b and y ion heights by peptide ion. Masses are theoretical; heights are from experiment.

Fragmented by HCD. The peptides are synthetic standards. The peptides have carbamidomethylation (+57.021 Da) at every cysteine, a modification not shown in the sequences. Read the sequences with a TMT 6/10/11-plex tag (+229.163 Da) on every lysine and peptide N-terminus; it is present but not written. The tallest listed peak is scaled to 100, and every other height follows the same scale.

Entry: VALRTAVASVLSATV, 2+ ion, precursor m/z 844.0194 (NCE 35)
118.086: 3 [y1]; 219.134: 31 [y2]; 290.171: 3 [y3]
329.239: 9 [b1]; 400.276: 7 [b2]; 470.811: 6 [b7++]
506.329: 11 [b8++]; 513.360: 10 [b3]; 549.845: 54 [b9++]
599.379: 70 [b10++]; 655.922: 96 [b11++]; 699.438: 100 [b12++]
734.956: 36 [b13++]; 770.509: 9 [b5]; 785.480: 25 [b14++]
841.546: 4 [b6]; 940.614: 5 [b7]; 1098.683: 12 [b9]
1197.752: 18 [b10]; 1310.836: 12 [b11]; 1358.800: 6 [y14]
1397.868: 6 [b12]; 1468.905: 6 [b13]

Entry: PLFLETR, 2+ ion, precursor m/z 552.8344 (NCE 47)
175.119: 98 [y1]; 276.167: 100 [y2]; 327.223: 3 [b1]
405.209: 7 [y3]; 440.307: 91 [b2]; 518.293: 8 [y4]
587.375: 99 [b3]; 665.362: 12 [y5]; 700.460: 24 [b4]
778.446: 7 [y6]; 829.502: 10 [b5]

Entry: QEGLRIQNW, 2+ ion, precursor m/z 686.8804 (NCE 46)
205.097: 9 [y1]; 319.140: 6 [y2]; 358.229: 49 [b1]
407.243: 14 [b5++]; 487.271: 58 [b2]; 527.814: 4 [b7++]
544.293: 100 [b3]; 657.377: 50 [b4]; 716.384: 3 [y5]
829.468: 8 [y6]; 886.489: 19 [y7]; 1015.532: 13 [y8]

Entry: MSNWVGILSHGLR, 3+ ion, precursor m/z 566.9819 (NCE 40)
175.119: 29 [y1]; 241.645: 11 [y4++]; 285.161: 7 [y5++]
288.203: 4 [y2]; 341.703: 3 [y6++]; 345.224: 13 [y3]
361.211: 11 [b1]; 448.243: 18 [b2]; 482.283: 14 [y4]
562.286: 100 [b3]; 569.315: 32 [y5]; 682.399: 37 [y6]
748.365: 57 [b4]; 795.484: 9 [y7]; 847.433: 10 [b5]
852.505: 77 [y8]; 904.455: 30 [b6]; 951.573: 9 [y9]
1017.539: 2 [b7]

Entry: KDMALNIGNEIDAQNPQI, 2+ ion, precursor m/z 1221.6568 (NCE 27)
260.160: 5 [y2]; 357.213: 76 [y3]; 471.256: 22 [y4]
587.428: 4 [b1]; 599.315: 4 [y5]; 670.352: 7 [y6]
702.455: 10 [b2]; 772.929: 8 [b10++]; 785.379: 5 [y7]
829.471: 11 [b11++]; 833.496: 3 [b3]; 886.984: 33 [b12++]
898.463: 2 [y8]; 904.533: 4 [b4]; 922.503: 8 [b13++]
986.532: 34 [b14++]; 1017.617: 8 [b5]; 1043.554: 100 [b15++]
1092.080: 6 [b16++]; 1131.660: 8 [b6]; 1156.109: 24 [b17++]
1244.744: 15 [b7]; 1301.765: 2 [b8]; 1415.808: 4 [b9]
1544.851: 3 [b10]; 1657.935: 5 [b11]; 1772.962: 3 [b12]
1843.999: 3 [b13]

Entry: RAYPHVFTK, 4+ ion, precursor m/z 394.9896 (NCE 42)
193.639: 32 [b1++]; 229.158: 27 [b2++]; 285.499: 6 [b5+++]
310.690: 48 [b3++]; 359.216: 100 [b4++]; 376.276: 64 [y1]
386.271: 12 [b1]; 427.745: 53 [b5++]; 457.308: 9 [b2]
477.323: 85 [y2]; 620.372: 22 [b3]; 624.392: 30 [y3]
717.424: 16 [b4]; 723.460: 2 [y4]; 854.483: 2 [b5]

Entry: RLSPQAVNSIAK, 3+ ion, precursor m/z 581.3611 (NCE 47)
193.639: 8 [b1++]; 250.181: 2 [b2++]; 293.697: 10 [b3++]
342.224: 10 [b4++]; 376.276: 53 [y1]; 386.271: 16 [b1]
406.253: 91 [b5++]; 441.772: 29 [b6++]; 447.313: 100 [y2]
491.306: 10 [b7++]; 499.355: 3 [b2]; 548.327: 9 [b8++]
560.397: 14 [y3]; 586.387: 5 [b3]; 591.843: 1 [b9++]
647.429: 14 [y4]; 683.440: 5 [b4]; 761.472: 10 [y5]
811.499: 15 [b5]; 860.540: 1 [y6]; 882.536: 10 [b6]
981.604: 2 [b7]; 1156.689: 1 [y9]

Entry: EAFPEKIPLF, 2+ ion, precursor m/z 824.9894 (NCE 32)
279.170: 2 [y2]; 359.213: 11 [b1]; 376.223: 9 [y3]
430.250: 14 [b2]; 489.307: 2 [y4]; 536.834: 2 [y7++]
577.318: 29 [b3]; 580.839: 37 [b6++]; 637.381: 100 [b7++]
685.908: 7 [b8++]; 742.450: 31 [b9++]; 803.414: 7 [b5]
846.565: 4 [y5]; 975.608: 1 [y6]; 1072.660: 26 [y7]
1160.672: 7 [b6]; 1219.729: 7 [y8]; 1273.756: 11 [b7]
1290.766: 6 [y9]

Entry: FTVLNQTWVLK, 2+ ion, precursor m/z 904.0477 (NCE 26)
376.276: 100 [y1]; 377.239: 37 [b1]; 478.286: 28 [b2]
489.360: 56 [y2]; 559.332: 3 [y7++]; 577.355: 45 [b3]
588.428: 24 [y3]; 690.439: 41 [b4]; 774.508: 21 [y4]
804.482: 16 [b5]; 875.555: 25 [y5]; 932.540: 18 [b6]
1003.614: 13 [y6]; 1033.588: 23 [b7]; 1117.657: 23 [y7]
1219.667: 7 [b8]; 1230.741: 17 [y8]; 1318.736: 14 [b9]
1329.809: 6 [y9]; 1430.857: 9 [y10]

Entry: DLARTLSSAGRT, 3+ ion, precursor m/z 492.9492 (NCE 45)
120.066: 14 [y1]; 276.167: 4 [y2]; 333.188: 7 [y3]
343.213: 16 [b4++]; 345.197: 100 [b1]; 393.737: 6 [b5++]
404.225: 12 [y4]; 450.279: 4 [b6++]; 458.281: 87 [b2]
491.257: 18 [y5]; 493.795: 9 [b7++]; 510.283: 2 [y10++]
529.318: 54 [b3]; 537.311: 18 [b8++]; 566.825: 9 [y11++]
572.830: 5 [b9++]; 578.289: 43 [y6]; 601.341: 12 [b10++]
691.373: 41 [y7]; 792.421: 11 [y8]